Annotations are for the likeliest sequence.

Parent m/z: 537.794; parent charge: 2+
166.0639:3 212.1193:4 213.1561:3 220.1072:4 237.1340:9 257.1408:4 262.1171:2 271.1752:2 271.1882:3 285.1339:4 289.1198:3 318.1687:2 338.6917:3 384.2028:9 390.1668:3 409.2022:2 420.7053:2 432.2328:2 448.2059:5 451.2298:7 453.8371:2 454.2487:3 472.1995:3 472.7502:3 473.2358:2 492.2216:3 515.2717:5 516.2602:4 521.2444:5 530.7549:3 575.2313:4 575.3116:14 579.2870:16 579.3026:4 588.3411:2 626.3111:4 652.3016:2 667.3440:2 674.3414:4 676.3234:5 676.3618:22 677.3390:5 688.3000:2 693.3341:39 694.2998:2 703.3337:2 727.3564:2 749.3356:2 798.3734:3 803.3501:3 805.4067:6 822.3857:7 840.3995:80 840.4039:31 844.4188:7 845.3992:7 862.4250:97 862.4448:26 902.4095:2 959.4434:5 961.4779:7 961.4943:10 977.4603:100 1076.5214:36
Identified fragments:
ion	m/z
y5	575.3116
y6 +T	676.3618
y7 +E	805.4067
y8 +G	862.4250
y9 +V	961.4943
b2 +LV	213.1561
y2-NH3	271.1752
y8-H2O	844.4188
y8-NH3	845.3992
Leading candidate: LVGETGETLR
Confidence: 99%
Mods: none
Monoisotopic mass: 1073.5717 Da
Intensity explained: 25%
Bond coverage: 5 of 9
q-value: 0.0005
Protein match: Methyl-accepting chemotaxis protein (CCNA_02364, A0A0H3CBW6)
Protein positions: 643-652
Species: Caulobacter vibrioides
Precursor neutral mass: 1073.573 Da
Looks chimeric with: VHFNQFER, charge 2, m/z 538.77; its peaks: b2 237.1340, b3 384.2028, y3 451.2298, y4 579.2870, y5 693.3341, y6 840.3995, b7 902.4095, y7 977.4603

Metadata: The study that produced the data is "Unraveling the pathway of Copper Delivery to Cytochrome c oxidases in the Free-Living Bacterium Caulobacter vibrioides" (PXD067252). Sample origin: Caulobacter vibrioides NA1000. Recorded for this sample: strain: NA1000; material: whole cells. Proteolytic enzyme: trypsin. Run on timsTOF Pro.